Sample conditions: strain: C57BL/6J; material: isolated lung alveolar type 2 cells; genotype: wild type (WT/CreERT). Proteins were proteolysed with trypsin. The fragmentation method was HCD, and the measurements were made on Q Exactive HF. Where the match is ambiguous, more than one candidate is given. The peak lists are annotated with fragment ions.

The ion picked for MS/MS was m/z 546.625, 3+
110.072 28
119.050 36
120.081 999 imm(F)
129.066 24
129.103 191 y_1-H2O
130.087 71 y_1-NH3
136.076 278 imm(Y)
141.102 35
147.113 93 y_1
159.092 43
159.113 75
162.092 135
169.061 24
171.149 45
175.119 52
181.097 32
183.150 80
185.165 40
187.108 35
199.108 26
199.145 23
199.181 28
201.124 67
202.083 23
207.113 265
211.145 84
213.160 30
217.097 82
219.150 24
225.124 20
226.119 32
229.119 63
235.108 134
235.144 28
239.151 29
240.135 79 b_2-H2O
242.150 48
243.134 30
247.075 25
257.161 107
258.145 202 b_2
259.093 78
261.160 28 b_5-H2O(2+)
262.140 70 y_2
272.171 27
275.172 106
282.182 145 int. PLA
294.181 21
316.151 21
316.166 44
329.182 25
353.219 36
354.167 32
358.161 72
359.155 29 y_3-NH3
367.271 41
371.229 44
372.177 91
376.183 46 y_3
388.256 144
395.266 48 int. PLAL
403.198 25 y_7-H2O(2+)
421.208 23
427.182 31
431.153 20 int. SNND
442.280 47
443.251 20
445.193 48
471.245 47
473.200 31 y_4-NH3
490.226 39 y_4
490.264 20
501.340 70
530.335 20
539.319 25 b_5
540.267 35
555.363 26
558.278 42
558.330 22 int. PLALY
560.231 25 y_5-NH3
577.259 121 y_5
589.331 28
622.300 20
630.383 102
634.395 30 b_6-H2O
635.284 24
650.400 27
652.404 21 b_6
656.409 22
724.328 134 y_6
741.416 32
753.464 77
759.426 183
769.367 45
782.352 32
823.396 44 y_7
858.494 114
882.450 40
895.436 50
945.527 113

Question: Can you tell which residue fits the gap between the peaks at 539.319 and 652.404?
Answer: The spacing of 113.085 matches leucine or isoleucine (L/I), whose residue mass is 113.084.

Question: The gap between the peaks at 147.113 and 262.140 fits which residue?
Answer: The gap equals 115.027 and corresponds to aspartate (D), which has a residue mass of 115.027.

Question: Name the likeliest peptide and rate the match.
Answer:
#1 EKPLALYVFSNNDK (probable)
Probably co-isolated: FSVEEIIQK/2 at m/z 546.80, with b_2 235.108, y_2 275.172, y_3 388.256, y_4 501.340, y_5 630.383, y_6 759.426, y_7 858.494, y_8 945.527